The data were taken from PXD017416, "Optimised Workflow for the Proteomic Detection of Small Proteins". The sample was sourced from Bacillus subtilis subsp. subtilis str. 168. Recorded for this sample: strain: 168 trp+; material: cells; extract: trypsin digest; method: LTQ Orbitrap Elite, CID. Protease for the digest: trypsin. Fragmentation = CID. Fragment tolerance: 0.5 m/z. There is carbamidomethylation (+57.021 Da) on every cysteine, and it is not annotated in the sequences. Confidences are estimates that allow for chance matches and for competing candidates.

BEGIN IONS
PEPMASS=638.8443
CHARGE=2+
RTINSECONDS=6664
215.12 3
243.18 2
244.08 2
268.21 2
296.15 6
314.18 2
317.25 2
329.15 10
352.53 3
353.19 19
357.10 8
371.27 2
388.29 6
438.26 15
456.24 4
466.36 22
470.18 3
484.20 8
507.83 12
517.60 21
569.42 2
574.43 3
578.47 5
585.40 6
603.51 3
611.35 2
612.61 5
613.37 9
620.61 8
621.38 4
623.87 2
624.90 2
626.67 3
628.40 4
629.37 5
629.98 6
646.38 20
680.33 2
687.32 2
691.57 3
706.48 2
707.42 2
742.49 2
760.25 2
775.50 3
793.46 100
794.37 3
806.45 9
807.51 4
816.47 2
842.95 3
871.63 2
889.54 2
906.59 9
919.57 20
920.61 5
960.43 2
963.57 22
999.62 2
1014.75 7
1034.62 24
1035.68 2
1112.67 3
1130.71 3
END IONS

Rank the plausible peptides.
ELAGLFEEAGLK
Confidence: very strong, 99%

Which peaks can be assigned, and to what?
215.12  a2
296.15  b3-H2O
314.18  b3
317.25  y3
353.19  b4-H2O
388.29  y4
456.24  a5
466.36  b5-H2O
484.20  b5
574.43  y11(2+)
613.37  b6-H2O
628.40  y6-H2O
629.37  y6-NH3
629.98  p-H2O(2+)
646.38  y6
742.49  b7-H2O
775.50  y7-H2O
793.46  y7
794.37  y7 isotope
906.59  y8
960.43  b9
963.57  y9
999.62  b10-H2O
1034.62  y10
1035.68  y10 isotope
1112.67  b11-H2O

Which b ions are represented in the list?
b3, b5 and b9.